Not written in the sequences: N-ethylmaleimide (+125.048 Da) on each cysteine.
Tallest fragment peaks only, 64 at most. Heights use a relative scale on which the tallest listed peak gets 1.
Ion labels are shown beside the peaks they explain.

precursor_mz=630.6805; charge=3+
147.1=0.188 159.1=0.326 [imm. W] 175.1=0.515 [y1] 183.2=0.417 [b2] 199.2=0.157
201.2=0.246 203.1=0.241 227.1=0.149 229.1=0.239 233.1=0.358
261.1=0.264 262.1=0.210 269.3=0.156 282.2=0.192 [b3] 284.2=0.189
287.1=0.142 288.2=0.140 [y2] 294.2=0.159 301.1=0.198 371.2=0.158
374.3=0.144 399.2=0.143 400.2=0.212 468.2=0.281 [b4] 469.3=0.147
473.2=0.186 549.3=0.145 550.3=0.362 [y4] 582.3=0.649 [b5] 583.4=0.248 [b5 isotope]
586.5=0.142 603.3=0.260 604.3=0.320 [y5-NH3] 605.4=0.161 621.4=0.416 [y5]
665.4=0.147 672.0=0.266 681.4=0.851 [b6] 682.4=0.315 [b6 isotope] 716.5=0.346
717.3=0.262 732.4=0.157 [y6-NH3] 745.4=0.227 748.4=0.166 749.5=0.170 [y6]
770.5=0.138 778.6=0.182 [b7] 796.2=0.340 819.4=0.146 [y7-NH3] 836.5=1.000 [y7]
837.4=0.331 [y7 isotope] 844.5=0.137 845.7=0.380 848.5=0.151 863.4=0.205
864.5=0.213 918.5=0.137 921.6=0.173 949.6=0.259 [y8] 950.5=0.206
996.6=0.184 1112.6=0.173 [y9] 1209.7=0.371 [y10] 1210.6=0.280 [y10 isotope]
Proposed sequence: [+26.0157]-VGVWNVPYISQAYVIR [highly likely, 90%]
Monoisotopic mass: 1889.0200 Da | Precursor mass error: -0.1 ppm | Matched intensity: 49% | Cleavages seen: 13 of 15 | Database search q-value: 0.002 | Order not shown by the fragments: V1-G2, Y13-V14

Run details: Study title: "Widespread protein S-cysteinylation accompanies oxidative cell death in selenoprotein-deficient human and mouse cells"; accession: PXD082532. The study covers Homo sapiens and Mus musculus. In situ TCA precipitation, lysis with NEM thiol blocking, acetone re-precipitation, in-gel trypsin digestion; C18 nanoLC 130-min gradient, Orbitrap Fusion Lumos with FAIMS (-40/-55/-70 V), DDA with HCD and ion-trap MS2. Experimental condition: extract: in-gel tryptic digest. Digestion of the proteins employed trypsin. Fragment spectra were generated by HCD and measured on Orbitrap Fusion Lumos. The fragment scans are low resolution (about ±0.5 m/z).